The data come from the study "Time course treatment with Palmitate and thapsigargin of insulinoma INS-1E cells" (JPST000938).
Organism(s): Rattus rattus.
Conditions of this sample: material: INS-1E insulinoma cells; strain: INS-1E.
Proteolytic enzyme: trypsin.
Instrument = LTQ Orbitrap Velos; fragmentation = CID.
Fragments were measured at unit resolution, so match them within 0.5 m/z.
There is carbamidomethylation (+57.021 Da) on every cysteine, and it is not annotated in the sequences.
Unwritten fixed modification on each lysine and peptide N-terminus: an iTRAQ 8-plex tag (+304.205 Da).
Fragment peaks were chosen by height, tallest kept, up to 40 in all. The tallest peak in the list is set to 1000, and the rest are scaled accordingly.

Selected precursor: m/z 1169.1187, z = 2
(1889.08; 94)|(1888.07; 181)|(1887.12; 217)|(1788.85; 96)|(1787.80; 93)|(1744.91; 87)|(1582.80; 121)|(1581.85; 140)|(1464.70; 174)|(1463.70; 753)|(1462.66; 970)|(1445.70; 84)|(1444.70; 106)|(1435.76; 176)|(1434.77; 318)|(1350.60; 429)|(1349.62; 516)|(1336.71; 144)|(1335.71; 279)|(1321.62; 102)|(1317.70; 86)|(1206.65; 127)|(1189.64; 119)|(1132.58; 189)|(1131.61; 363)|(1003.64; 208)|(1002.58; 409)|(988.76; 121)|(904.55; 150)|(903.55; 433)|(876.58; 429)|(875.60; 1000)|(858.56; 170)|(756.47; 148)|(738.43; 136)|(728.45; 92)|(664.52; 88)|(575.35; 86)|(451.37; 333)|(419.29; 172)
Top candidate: NSSYFVEW[+31.9898]IPNNVK [good, 90%]
Modifications: dioxidation on W8 | Elemental formula: C93[13C]14H161N25[15N]2O31 | Error: -1.4 ppm | Share of listed intensity explained: 91% | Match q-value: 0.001 | Precursor neutral mass: 2336.223 Da | Stretches of unproven order: P10-N11
Fragment ions:
- b1, 419.29
- y1, 451.37
- b3-H2O, 575.35
- y3, 664.52
- a4, 728.45
- b4-H2O, 738.43
- b4, 756.47
- y5-NH3, 858.56
- y5, 875.60
- y5 iso1, 876.58
- b5, 903.55
- b5 iso1, 904.55
- y6, 988.76
- b6, 1002.58
- b6 iso1, 1003.64
- b7, 1131.61
- b7 iso1, 1132.58
- y7-NH3, 1189.64
- y7, 1206.65
- y8-H2O, 1317.70
- y8, 1335.71
- y8 iso1, 1336.71
- b8, 1349.62
- b8 iso1, 1350.60
- y9, 1434.77
- y9 iso1, 1435.76
- b9-H2O, 1444.70
- b9, 1462.66
- b9 iso1, 1463.70
- y10, 1581.85
- y10 iso1, 1582.80
- y11, 1744.91
- b12, 1787.80
- b12 iso1, 1788.85